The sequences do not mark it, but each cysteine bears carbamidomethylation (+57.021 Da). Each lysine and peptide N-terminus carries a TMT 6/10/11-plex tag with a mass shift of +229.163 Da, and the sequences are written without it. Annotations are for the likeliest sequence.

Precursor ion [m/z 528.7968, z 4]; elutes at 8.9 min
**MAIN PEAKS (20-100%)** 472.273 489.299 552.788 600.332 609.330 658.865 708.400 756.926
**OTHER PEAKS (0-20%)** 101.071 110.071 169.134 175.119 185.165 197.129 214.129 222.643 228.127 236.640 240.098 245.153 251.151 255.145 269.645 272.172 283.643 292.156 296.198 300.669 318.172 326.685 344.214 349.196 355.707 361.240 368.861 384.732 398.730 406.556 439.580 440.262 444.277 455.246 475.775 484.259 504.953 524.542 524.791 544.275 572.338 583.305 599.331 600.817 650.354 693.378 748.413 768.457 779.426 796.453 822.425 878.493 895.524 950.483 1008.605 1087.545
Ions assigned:
- y1, 175.119
- y2, 272.172
- y4, 440.262
- y6++, 355.707
- y8++, 484.259
- y9++, 552.788
- y9+++, 368.861
- y10++, 609.330
- y10+++, 406.556
- y11++, 658.865
- y11+++, 439.580
- y12++, 708.400
- y13++, 756.926
- y13+++, 504.953
- b1, 344.214
- b2, 472.273
- b3, 600.332
- b5, 796.453
- b6, 895.524
- b7, 1008.605
- y2-NH3, 255.145
- y6-NH3, 693.378
- y7-NH3, 822.425
- y8-NH3, 950.483
- y9-NH3, 1087.545
- y9-NH3++, 544.275
- y10-NH3++, 600.817
- y11-NH3++, 650.354
- y13-NH3++, 748.413
- b2-NH3, 455.246
- b3-NH3, 583.305
- b5-NH3, 779.426
- b6-NH3, 878.493
- a2, 444.277
- a3, 572.338
- a5, 768.457
- precursor-NH3++++, 524.542
- int PV-CO, 169.134
- int PV, 197.129
- int IH, 251.151
- int PVV, 296.198
- immonium Q, 101.071
- immonium H, 110.071
- precursor-NH3++++ isotope, 524.791
Peptide matches:
1. NQQPVVIHQENRPAPR, 99%
Mods: only the fixed ones
Calculated monoisotopic mass: 2111.1551 Da
Precursor error: +1.4 ppm
Intensity explained: 82%
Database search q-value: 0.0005
Protein match: Ion transport domain-containing protein (CHLRE_10g434600v5, A0A2K3DA34)
Measured neutral mass: 2111.158 Da
Stretches of unproven order: Q9-E10, N11-R12, P13-A14

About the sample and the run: In terms of species, the sample is from Chlamydomonas reinhardtii. Sample conditions: material: extracellular vesicles from culture medium. The digesting enzyme was trypsin. The instrument was Orbitrap Fusion, and the fragmentation method was HCD.